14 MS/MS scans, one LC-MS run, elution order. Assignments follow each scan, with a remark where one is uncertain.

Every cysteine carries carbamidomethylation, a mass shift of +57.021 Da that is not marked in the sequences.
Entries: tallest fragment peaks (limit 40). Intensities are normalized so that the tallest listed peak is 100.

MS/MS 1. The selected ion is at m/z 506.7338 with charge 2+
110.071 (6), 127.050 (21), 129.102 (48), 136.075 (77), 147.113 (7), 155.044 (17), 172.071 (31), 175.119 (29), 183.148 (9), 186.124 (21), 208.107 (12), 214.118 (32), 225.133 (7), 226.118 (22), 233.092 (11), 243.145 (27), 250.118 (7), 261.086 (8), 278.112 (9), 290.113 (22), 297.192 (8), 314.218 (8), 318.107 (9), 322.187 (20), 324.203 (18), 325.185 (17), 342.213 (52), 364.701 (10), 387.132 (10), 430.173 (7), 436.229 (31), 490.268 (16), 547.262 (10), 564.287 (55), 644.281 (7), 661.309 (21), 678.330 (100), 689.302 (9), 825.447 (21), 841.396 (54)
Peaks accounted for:
175.119 y1
322.187 y2
436.229 y3
564.287 y4
678.330 y5
841.396 y6
172.071 b2
547.262 y4-17
661.309 y5-17
155.044 b2-17
318.107 b3-17
250.118 int(NY-28)
278.112 int(NY)
136.075 imm(Y)
Suggested sequence: GNYNQNFR
Reliability: secure, 99%
Precursor mass error: +0.8 ppm; Residues whose order the peaks leave open: G1-N2

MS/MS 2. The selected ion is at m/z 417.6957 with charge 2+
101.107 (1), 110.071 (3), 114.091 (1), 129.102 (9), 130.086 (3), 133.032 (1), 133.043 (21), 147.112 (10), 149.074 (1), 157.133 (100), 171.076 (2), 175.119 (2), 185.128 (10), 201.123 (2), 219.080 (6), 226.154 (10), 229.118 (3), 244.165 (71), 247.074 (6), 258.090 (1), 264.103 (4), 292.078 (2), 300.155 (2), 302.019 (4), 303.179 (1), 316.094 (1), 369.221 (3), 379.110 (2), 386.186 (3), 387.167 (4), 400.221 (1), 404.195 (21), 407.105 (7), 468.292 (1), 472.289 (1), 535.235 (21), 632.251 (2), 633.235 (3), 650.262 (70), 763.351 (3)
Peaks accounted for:
147.112 y1
244.165 y2
404.195 y3
535.235 y4
650.262 y5
763.351 y6
185.128 b2
300.155 b3
129.102 y1-18
130.086 y1-17
226.154 y2-18
386.186 y3-18
387.167 y3-17
632.251 y5-18
633.235 y5-17
157.133 a2
201.123 int(ID-28)
219.080 int(DM-28)
229.118 int(ID)
247.074 int(DM)
258.090 int(CP)
292.078 int(MC)
407.105 int(DMC)
101.107 imm(K)
133.043 imm(C(cam))
Suggested sequence: AIDMCPK
Reliability: secure, 99%
Precursor mass error: -0.8 ppm; Residues whose order the peaks leave open: none

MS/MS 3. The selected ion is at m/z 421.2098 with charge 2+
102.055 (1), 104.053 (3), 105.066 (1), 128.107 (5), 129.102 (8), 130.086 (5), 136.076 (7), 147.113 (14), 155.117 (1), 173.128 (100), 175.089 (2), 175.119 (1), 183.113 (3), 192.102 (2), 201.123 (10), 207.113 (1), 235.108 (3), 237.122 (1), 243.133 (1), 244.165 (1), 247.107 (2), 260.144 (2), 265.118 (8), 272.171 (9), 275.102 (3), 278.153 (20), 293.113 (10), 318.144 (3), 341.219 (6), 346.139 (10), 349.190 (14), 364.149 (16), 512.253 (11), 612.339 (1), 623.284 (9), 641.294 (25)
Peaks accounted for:
147.113 y1
278.153 y2
349.190 y3
512.253 y4
641.294 y5
201.123 b2
129.102 y1-18
130.086 y1-17
260.144 y2-18
623.284 y5-18
183.113 b2-18
173.128 a2
207.113 int(YA-28)
235.108 int(YA)
243.133 int(IE)
265.118 int(EY-28)
275.102 int(EY-18)
293.113 int(EY)
346.139 int(EYA-18)
364.149 int(EYA)
102.055 imm(E)
104.053 imm(M)
136.076 imm(Y)
Suggested sequence: SIEYAMK
Reliability: secure, 99%
Precursor mass error: -0.1 ppm; Residues whose order the peaks leave open: S1-I2

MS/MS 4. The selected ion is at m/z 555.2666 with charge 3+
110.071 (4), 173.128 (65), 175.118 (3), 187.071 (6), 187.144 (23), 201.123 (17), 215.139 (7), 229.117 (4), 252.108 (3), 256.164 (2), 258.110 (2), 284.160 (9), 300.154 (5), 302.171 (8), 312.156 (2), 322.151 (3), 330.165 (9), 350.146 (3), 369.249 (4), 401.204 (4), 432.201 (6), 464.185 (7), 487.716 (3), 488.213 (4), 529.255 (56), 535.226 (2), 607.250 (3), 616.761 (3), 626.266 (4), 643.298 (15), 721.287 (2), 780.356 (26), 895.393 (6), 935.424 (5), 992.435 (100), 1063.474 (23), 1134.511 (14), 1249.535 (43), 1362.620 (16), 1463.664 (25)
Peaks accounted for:
175.118 y1
432.201 y3
529.255 y4
643.298 y5
322.151 y5^2
780.356 y6
992.435 y8
1063.474 y9
1134.511 y10
1249.535 y11
1362.620 y12
1463.664 y13
201.123 b2
302.171 b3
626.266 y5-17
487.716 y8-18^2
488.213 y8-17^2
616.761 y11-17^2
284.160 b3-18
173.128 a2
187.071 int(DA)
187.144 int(LT-28)
215.139 int(LT)
229.117 int(LD)
252.108 int(HN)
258.110 int(DAA)
300.154 int(LDA)
312.156 int(TLD-18)
330.165 int(TLD)
350.146 int(PDH)
401.204 int(TLDA)
464.185 int(PDHN)
110.071 imm(H)
Suggested sequence: SLTLDAAPDHNPPCR
Reliability: secure, 99%
Precursor mass error: -0.3 ppm; Residues whose order the peaks leave open: S1-L2, P8-D9, P13-C14

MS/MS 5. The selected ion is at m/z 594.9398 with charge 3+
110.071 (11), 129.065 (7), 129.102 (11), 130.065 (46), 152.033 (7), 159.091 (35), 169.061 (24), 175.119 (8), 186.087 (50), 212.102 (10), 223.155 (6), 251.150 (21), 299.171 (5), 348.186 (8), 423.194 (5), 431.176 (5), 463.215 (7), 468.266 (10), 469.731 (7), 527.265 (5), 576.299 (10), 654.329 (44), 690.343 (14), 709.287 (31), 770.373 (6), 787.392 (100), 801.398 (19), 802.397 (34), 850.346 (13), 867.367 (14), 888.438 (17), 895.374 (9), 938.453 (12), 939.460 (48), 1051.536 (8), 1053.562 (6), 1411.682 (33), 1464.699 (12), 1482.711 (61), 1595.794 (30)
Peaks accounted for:
348.186 y3
463.215 y4
576.299 y5
690.343 y6
787.392 y7
888.438 y8
251.150 b2
423.194 b4
212.102 b4^2
709.287 b7
895.374 b8
129.102 y1-18
770.373 y7-17
223.155 a2
867.367 a8
110.071 imm(H)
159.091 imm(W)
Suggested sequence: LHGDDNGWTPNLDSNK
Reliability: secure, 99%
Precursor mass error: +0.4 ppm; Residues whose order the peaks leave open: L1-H2, G3-D4, D5-G7, S14-K16

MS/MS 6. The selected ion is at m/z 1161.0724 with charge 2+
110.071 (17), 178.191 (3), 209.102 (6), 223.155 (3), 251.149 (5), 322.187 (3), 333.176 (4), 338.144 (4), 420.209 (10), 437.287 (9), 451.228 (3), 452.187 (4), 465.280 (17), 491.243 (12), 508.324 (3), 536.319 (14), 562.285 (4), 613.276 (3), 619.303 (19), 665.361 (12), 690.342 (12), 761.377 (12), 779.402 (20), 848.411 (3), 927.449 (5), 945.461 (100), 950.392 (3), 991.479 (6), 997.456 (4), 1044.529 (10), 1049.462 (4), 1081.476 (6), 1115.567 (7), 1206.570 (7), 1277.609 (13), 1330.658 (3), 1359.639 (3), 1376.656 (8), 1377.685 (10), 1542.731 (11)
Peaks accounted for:
333.176 y3
420.209 y4
491.243 y5
562.285 y6
619.303 y7
690.342 y8
761.377 y9
848.411 y10
945.461 y11
1044.529 y12
1115.567 y13
1330.658 y15
1542.731 y17
997.456 y21^2
465.280 b4
536.319 b5
665.361 b6
779.402 b7
991.479 b9
1206.570 b11
1277.609 b12
927.449 y11-18
1359.639 b13-17
437.287 a4
508.324 a5
209.102 int(HA)
223.155 int(IH-28)
251.149 int(IH)
322.187 int(IHA)
338.144 int(HAE)
451.228 int(IHAE)
452.187 int(HAEN)
110.071 imm(H)
Suggested sequence: LTIHAENPDSQAVPSAAGAASGEK
Reliability: secure, 99%
Precursor mass error: +0.3 ppm; Residues whose order the peaks leave open: L1-I3, P8-D9, S10-Q11, G22-K24

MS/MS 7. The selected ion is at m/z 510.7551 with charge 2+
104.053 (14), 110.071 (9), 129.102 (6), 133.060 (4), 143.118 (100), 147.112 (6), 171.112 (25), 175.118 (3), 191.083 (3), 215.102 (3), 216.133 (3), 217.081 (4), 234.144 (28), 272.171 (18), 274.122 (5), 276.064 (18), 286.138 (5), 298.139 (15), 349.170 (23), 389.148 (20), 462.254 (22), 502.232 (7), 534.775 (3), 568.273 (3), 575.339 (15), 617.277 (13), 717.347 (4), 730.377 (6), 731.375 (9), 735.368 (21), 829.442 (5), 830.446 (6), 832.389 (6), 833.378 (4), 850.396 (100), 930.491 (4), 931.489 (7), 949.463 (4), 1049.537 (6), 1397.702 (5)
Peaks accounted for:
147.112 y1
234.144 y2
349.170 y3
462.254 y4
575.339 y5
735.368 y6
850.396 y7
949.463 y8
171.112 b2
286.138 b3
129.102 y1-18
216.133 y2-18
832.389 y7-18
143.118 a2
215.102 int(VD)
274.122 int(CL)
276.064 int(DC)
389.148 int(DCL)
502.232 int(DCLL)
Suggested sequence: AVDCLLDSK
Reliability: secure, 99%
Precursor mass error: -0.1 ppm; Residues whose order the peaks leave open: none

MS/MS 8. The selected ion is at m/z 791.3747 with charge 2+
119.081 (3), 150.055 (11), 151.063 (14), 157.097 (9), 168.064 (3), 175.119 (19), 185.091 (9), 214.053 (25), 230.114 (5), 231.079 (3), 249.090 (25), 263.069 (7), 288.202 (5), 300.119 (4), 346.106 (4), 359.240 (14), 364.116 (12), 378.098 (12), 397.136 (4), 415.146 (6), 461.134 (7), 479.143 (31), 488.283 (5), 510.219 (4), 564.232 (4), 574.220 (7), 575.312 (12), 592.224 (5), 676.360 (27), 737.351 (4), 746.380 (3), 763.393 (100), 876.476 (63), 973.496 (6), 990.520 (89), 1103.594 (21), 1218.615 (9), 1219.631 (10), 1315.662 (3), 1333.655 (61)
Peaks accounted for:
175.119 y1
288.202 y2
359.240 y3
488.283 y4
575.312 y5
676.360 y6
763.393 y7
876.476 y8
990.520 y9
1103.594 y10
1218.615 y11
1333.655 y12
249.090 b2
364.116 b3
479.143 b4
592.224 b5
973.496 y9-17
185.091 b2-64
231.079 b2-18
300.119 b3-64
346.106 b3-18
415.146 b4-64
461.134 b4-18
574.220 b5-18
564.232 a5
263.069 int(M[Oxidation]D)
378.098 int(M[Oxidation]DD)
Suggested sequence: TM[Oxidation]DDLNLSTSEALR
Reliability: secure, 99%
Precursor mass error: -0.2 ppm; Residues whose order the peaks leave open: T1-M2

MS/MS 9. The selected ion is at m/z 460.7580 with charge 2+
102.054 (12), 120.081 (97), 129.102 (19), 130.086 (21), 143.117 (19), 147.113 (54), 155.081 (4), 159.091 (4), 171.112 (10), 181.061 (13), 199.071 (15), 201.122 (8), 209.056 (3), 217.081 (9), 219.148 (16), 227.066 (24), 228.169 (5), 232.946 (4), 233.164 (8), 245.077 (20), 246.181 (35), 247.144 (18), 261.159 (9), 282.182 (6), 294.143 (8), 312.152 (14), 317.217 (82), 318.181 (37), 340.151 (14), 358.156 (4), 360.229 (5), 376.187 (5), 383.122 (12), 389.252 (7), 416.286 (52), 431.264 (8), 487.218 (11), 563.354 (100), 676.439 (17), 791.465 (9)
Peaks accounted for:
147.113 y1
246.181 y2
317.217 y3
416.286 y4
563.354 y5
282.182 y5^2
676.439 y6
791.465 y7
245.077 b2
358.156 b3
129.102 y1-18
130.086 y1-17
228.169 y2-18
227.066 b2-18
340.151 b3-18
487.218 b4-18
102.054 a1
217.081 a2
143.117 int(VA-28)
171.112 int(VA)
219.148 int(FV-28)
233.164 int(IF-28)
247.144 int(FV)
261.159 int(IF)
318.181 int(FVA)
360.229 int(IFV)
376.187 int(DIF)
431.264 int(IFVA)
120.081 imm(F)
Suggested sequence: EDIFVAVK
Reliability: secure, 99%
Precursor mass error: -0.0 ppm; Residues whose order the peaks leave open: none

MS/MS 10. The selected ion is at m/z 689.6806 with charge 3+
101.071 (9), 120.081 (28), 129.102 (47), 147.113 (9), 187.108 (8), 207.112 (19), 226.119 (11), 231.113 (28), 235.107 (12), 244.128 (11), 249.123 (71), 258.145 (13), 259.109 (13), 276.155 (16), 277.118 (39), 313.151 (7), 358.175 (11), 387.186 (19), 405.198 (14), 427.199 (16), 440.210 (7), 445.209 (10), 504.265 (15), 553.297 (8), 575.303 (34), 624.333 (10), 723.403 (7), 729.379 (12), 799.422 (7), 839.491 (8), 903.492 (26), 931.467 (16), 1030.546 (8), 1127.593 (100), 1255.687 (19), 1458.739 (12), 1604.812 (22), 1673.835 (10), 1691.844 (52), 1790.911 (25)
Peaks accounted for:
147.113 y1
276.155 y2
405.198 y3
504.265 y4
575.303 y5
931.467 y8
1030.546 y9
1127.593 y10
1255.687 y11
729.379 y13^2
1604.812 y14
1691.844 y15
1790.911 y16
277.118 b2
129.102 y1-18
258.145 y2-18
387.186 y3-18
799.422 y7-17
1673.835 y15-18
259.109 b2-18
358.175 b3-18
445.209 b4-18
249.123 a2
187.108 int(VS)
207.112 int(SF-28)
235.107 int(SF)
244.128 int(DK)
440.210 int(PVDQ)
553.297 int(PVDQI)
624.333 int(PVDQIA)
101.071 imm(Q)
120.081 imm(F)
Suggested sequence: EFVSFSDKPVDQIAVEEK
Reliability: secure, 99%
Precursor mass error: -0.4 ppm; Residues whose order the peaks leave open: E1-F2, S6-D7, D11-I13

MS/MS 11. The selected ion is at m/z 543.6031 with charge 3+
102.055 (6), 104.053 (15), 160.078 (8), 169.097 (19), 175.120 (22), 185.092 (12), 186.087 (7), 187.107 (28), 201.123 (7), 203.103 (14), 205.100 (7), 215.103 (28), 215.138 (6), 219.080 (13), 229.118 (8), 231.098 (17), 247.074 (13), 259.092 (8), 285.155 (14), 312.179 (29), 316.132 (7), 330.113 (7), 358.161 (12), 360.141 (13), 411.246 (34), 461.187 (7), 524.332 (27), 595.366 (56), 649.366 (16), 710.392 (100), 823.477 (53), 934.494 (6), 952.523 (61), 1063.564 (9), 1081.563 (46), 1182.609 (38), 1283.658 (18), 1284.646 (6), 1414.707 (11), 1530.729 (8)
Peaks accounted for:
175.120 y1
312.179 y2
411.246 y3
524.332 y4
595.366 y5
710.392 y6
823.477 y7
952.523 y8
1081.563 y9
1182.609 y10
1283.658 y11
1414.707 y12
215.103 b2
1063.564 y9-18
187.107 a2
185.092 int(TT-18)
201.123 int(ID-28)
203.103 int(TT)
219.080 int(DM-28)
229.118 int(ID)
231.098 int(TE)
247.074 int(DM)
259.092 int(EE)
358.161 int(EID)
360.141 int(TEE)
461.187 int(TTEE)
102.055 imm(E)
104.053 imm(M)
Suggested sequence: VDMTTEEIDALVHR
Reliability: secure, 99%
Precursor mass error: -0.1 ppm; Residues whose order the peaks leave open: V1-D2

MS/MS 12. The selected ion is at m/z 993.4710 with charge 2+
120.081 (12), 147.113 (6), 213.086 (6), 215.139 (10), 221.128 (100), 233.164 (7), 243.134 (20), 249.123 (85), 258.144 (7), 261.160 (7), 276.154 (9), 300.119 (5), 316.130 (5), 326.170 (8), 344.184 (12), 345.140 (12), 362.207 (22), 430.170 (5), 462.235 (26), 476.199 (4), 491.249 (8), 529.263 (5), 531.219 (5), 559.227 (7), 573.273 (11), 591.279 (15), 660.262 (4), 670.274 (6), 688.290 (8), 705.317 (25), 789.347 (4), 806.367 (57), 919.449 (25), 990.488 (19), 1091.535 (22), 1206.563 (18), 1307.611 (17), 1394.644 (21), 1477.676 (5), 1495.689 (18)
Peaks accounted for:
147.113 y1
276.154 y2
462.235 y3
591.279 y4
705.317 y5
806.367 y6
919.449 y7
990.488 y8
1091.535 y9
1206.563 y10
1307.611 y11
1394.644 y12
1495.689 y13
249.123 b2
362.207 b3
491.249 b4
258.144 y2-18
688.290 y5-17
789.347 y6-17
1477.676 y13-18
221.128 a2
215.139 int(IT)
233.164 int(FL-28)
243.134 int(LE)
261.160 int(FL)
316.130 int(EW)
326.170 int(LET-18)
344.184 int(LET)
345.140 int(TNE)
430.170 int(NEW)
531.219 int(TNEW)
120.081 imm(F)
Suggested sequence: TFLETSTDTAITNEWEK
Reliability: secure, 99%
Precursor mass error: +0.4 ppm; Residues whose order the peaks leave open: T1-F2

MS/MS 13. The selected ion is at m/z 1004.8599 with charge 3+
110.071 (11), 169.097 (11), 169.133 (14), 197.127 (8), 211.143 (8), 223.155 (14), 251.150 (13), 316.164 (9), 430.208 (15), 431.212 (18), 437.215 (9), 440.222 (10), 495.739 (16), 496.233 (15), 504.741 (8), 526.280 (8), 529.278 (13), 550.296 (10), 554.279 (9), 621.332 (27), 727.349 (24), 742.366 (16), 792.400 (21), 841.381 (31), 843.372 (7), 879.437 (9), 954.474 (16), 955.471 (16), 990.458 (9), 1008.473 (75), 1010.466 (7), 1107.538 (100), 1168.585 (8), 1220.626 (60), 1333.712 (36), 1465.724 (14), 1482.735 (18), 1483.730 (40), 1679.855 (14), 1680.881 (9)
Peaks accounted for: none made
Suggested sequence: not identified

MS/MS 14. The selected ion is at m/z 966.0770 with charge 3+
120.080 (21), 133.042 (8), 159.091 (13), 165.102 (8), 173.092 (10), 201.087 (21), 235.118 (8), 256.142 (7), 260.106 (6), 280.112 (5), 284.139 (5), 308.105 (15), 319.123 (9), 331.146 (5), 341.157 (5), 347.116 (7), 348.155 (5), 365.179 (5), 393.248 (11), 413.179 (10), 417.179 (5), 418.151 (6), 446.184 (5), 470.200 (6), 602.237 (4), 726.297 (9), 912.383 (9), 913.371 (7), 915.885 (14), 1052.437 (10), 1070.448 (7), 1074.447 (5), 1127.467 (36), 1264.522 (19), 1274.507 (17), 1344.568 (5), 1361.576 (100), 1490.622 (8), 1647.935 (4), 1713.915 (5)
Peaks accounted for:
726.297 y5
912.383 y6
1070.448 y8
1127.467 y9
1264.522 y10
1361.576 y11
1490.622 y12
915.885 y15^2
1052.437 y17^2
201.087 b2
348.155 b3
173.092 a2
235.118 int(PH)
256.142 int(PW-28)
260.106 int(VC)
280.112 int(FC-28)
284.139 int(PW)
308.105 int(FC)
319.123 int(CW-28)
331.146 int(CLG)
347.116 int(CW)
413.179 int(PWE)
446.184 int(CWV)
470.200 int(GPWE)
120.080 imm(F)
133.042 imm(C(cam))
159.091 imm(W)
Suggested sequence: AEFCWVCLGPWEPHGSAWYNCNR
Reliability: secure, 99%
Precursor mass error: -0.4 ppm; Residues whose order the peaks leave open: A1-E2, C4-V6, C7-L8, G9-W11, S16-A17, Y19-R23

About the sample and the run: The peptides come from proteins digested with trypsin. Data acquired on Orbitrap Fusion Lumos.